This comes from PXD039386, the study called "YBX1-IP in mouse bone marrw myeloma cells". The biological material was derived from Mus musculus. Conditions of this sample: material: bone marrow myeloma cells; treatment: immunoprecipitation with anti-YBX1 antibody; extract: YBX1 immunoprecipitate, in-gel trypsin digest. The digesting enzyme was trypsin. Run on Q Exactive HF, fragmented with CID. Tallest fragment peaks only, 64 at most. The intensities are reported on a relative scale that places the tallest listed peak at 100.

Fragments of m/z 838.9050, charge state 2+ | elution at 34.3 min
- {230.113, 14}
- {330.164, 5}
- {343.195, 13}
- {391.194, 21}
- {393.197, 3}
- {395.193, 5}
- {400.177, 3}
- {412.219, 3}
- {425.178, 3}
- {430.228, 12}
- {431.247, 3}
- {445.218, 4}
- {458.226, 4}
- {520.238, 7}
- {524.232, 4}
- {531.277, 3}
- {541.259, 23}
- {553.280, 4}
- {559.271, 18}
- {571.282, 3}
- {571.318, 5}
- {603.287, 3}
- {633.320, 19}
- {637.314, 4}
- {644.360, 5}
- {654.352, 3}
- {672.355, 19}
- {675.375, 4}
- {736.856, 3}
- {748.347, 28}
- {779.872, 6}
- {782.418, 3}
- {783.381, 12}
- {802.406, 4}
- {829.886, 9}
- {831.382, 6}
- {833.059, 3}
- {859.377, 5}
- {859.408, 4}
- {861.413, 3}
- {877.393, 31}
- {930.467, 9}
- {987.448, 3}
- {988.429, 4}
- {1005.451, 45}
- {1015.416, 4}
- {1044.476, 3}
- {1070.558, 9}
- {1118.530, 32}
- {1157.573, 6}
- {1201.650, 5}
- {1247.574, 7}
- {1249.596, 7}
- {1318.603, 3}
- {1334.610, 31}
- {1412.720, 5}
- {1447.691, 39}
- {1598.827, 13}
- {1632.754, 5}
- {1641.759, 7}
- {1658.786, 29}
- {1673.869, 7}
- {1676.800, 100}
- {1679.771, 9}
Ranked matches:
- TQISELQEDLESER: 0.99
Share of listed intensity explained: 74%
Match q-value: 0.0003
Source protein: Myosin-9 (Myh9, Q8VDD5)
Location: 1111-1124
Taxon: Mus musculus
Measured neutral mass: 1675.795 Da
Peptide ends: one end was not made by the enzyme
Fragment ions:
  230.11 b2
  330.16 int ISE
  343.20 b3
  391.19 y3
  412.22 b4-H2O
  430.23 b4
  458.23 int QISE
  520.24 y4
  531.28 a5
  541.26 b5-H2O
  559.27 b5
  633.32 y5
  644.36 a6
  654.35 b6-H2O
  672.36 b6
  748.35 y6
  779.87 y13-NH3²⁺
  783.38 b7-NH3
  829.89 precursor-H2O²⁺
  859.38 y7-H2O
  877.39 y7
  987.45 y8-H2O
  988.43 y8-NH3
  1005.45 y8
  1044.48 b9
  1118.53 y9
  1157.57 b10
  1247.57 y10
  1334.61 y11
  1447.69 y12
  1676.80 precursor